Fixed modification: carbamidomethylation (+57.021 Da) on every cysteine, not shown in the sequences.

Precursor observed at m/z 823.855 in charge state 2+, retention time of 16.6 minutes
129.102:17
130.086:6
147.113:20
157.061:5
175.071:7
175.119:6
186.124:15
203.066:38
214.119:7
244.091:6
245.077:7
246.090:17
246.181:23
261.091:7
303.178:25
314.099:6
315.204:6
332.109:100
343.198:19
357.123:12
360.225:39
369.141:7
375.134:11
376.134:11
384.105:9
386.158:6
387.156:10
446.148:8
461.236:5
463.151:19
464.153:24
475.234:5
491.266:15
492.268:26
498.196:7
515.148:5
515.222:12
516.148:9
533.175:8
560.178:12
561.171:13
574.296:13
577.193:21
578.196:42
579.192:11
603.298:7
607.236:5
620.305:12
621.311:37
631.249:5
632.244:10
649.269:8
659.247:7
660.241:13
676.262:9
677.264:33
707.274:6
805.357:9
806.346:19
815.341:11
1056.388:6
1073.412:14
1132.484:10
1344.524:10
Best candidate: REGGDGEEQDVGDAGR (90%)
PTMs: none | Elemental formula: C62H99N23O30 | Calculated monoisotopic mass: 1645.6928 Da | Matched intensity: 12% | Bonds covered: 4 of 15 | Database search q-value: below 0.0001 | Protein's organism: Homo sapiens | Measured neutral mass: 1645.695 Da | Residues whose order the peaks leave open: R1-D5, G6-D10, V11-D13, A14-G15
Identified fragments: 175.12 y1, 303.18 y3, 498.20 b5-NH3, 515.22 b5, 574.30 y6, 815.34 prec-NH3²⁺, 1056.39 b10-NH3, 1073.41 b10, 1132.48 y11, 1344.52 b13

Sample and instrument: Taxon: Homo sapiens. The sample: strain: HEK293T; material: cells; genotype: overexpression of Flag-tagged Amuc_2172; treatment: bait: Flag-Amuc_2172; extract: anti-Flag immunoprecipitation. The proteins were cleaved with trypsin. Fragmentation was carried out by HCD, with Orbitrap Fusion Lumos as the instrument.